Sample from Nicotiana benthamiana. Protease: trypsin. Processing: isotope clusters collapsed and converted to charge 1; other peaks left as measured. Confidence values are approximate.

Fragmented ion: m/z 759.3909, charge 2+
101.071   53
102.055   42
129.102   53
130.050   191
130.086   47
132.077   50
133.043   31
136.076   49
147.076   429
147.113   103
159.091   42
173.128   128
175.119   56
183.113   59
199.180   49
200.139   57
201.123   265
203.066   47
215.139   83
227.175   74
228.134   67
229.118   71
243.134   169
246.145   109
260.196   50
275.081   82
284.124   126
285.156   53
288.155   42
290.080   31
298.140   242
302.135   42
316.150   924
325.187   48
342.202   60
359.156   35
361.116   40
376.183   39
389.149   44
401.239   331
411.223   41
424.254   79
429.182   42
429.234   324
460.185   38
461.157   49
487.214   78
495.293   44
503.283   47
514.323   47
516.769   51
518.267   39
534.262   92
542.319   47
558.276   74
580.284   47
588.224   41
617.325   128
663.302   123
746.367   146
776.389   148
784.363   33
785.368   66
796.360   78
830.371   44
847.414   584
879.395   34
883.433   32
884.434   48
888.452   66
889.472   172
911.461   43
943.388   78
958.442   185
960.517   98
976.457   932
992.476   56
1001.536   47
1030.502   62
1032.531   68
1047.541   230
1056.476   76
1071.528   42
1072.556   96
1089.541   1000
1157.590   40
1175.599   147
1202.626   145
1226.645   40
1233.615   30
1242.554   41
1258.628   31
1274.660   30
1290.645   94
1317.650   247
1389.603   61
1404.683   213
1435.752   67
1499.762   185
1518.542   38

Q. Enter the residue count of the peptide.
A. 13 residues.

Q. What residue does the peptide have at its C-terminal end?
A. Lysine (K)

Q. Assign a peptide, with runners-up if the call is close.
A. ISDILETENNELK (99%)

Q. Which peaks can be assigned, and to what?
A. 147.113: y1; 260.196: y2; 503.283: y4; 617.325: y5; 746.367: y6; 847.414: y7; 976.457: y8; 1089.541: y9; 1202.626: y10; 1317.650: y11; 1404.683: y12; 201.123: b2; 316.150: b3; 429.234: b4; 542.319: b5; 129.102: y1-H2O; 130.086: y1-NH3; 958.442: y8-H2O; 1071.528: y9-H2O; 183.113: b2-H2O; 298.140: b3-H2O; 411.223: b4-H2O; 883.433: b8-H2O; 173.128: a2; 288.155: a3; 401.239: a4; 514.323: a5; 199.180: int. IL-CO; 203.066: int. SD; 215.139: int. LE-CO; 227.175: int. IL; 229.118: int. DI; 243.134: int. LE; 342.202: int. DIL; 102.055: E immonium

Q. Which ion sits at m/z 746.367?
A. Peak m/z 746.367 -> y6: the last 6 residues (ENNELK), charge 1+.

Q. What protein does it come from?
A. Nuclear pore complex protein TPRb (NbTPRb, W6JJB4), residues 1110 to 1122.

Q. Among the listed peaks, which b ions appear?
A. b2, b3, b4 and b5.

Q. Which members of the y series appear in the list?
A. y1, y2, y4, y5, y6, y7, y8, y9, y10, y11 and y12.